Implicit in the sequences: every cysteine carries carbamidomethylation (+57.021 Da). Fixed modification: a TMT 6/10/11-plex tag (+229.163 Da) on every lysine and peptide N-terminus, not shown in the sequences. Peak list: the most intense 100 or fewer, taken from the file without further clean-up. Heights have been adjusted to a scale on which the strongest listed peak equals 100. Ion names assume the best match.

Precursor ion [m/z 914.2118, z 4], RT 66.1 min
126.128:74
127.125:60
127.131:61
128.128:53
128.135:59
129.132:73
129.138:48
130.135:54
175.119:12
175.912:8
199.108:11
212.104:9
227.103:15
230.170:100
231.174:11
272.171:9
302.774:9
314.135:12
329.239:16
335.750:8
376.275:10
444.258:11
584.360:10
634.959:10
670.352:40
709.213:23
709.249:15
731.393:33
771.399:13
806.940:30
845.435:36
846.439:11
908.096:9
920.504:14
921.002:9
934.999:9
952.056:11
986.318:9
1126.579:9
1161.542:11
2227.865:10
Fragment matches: 175.119 y1 +R, 272.171 y2 +P, 444.258 y4 +AT, 670.352 y6 +PE, 771.399 y7 +T, 1161.542 y11, 329.239 b1 +V, 731.393 b4 +SWE, 845.435 b5 +N, 1126.579 b8 +PSP, 806.940 b10 2+ +EK, 199.108 int. TP, 212.104 int. NP, 227.103 int. PE, 314.135 int. SPE, 584.360 int. PEK, 230.170 tag ion, 126.128 tag reporter, 127.125 tag reporter, 127.131 tag reporter, 128.128 tag reporter, 128.135 tag reporter, 129.132 tag reporter, 129.138 tag reporter, 130.135 tag reporter, 231.174 tag ion isotope, 846.439 b5 isotope
Putative peptide: VSWENPSPEKPSAPESAQLSSSETPEATPR
Match confidence: fairly high
Alternatives: n/a
Modified residues: only the fixed ones
Formula: C152[13C]8H251N39[15N]2O56
Matched intensity: 85%
Bond coverage: 11 of 29
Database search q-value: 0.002
Organism: Mus musculus
Measured neutral mass: 3652.818 Da
Residues the ladder does not order: S2-E4, P6-P8, E9-K10, P11-L19, S20-E23, P25-E26, A27-T28

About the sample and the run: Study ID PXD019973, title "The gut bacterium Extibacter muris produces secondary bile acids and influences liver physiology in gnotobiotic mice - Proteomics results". Organism of origin: Mus musculus. Experimental condition: material: liver. Digestion was done with trypsin. The measurements were made on Q Exactive HF.